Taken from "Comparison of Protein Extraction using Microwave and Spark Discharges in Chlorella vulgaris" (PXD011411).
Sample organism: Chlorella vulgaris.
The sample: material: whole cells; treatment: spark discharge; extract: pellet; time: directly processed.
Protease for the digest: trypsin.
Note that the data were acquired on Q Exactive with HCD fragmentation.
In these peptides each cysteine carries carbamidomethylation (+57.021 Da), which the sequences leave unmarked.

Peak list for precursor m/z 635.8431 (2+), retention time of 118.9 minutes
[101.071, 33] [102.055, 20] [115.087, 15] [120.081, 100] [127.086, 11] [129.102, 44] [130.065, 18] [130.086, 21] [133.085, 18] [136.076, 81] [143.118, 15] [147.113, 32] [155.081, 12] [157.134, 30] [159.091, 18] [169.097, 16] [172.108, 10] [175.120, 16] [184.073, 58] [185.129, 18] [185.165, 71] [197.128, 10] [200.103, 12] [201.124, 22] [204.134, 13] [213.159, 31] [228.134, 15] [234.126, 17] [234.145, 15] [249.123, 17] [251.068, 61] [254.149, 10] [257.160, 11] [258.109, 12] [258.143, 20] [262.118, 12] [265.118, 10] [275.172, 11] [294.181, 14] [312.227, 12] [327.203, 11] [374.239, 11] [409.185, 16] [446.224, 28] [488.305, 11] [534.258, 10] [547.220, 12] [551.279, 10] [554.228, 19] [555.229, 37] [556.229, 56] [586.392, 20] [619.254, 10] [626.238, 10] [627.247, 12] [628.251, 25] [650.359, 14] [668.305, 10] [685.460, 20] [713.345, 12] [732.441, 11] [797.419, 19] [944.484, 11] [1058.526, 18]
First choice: LVNFFVQEFK
Reliability: secure, 99%
Molecular formula: C63H91N13O15 | Precursor error: -3.2 ppm | Neutral mass: 1269.672 Da | Residues the ladder does not order: L1-V2, F5-V6, Q7-E8
What each peak is: 120.081 F immonium | 185.165 a2 | 129.102 y1-H2O | 101.071 Q immonium | 147.113 y1 | 213.159 b2 | 130.086 y1-NH3 | 102.055 E immonium | 797.419 y6 | 1058.526 y8 | 409.185 int. NFF | 294.181 y2 | 327.203 b3 | 944.484 y7 | 551.279 y4 | 534.258 y4-NH3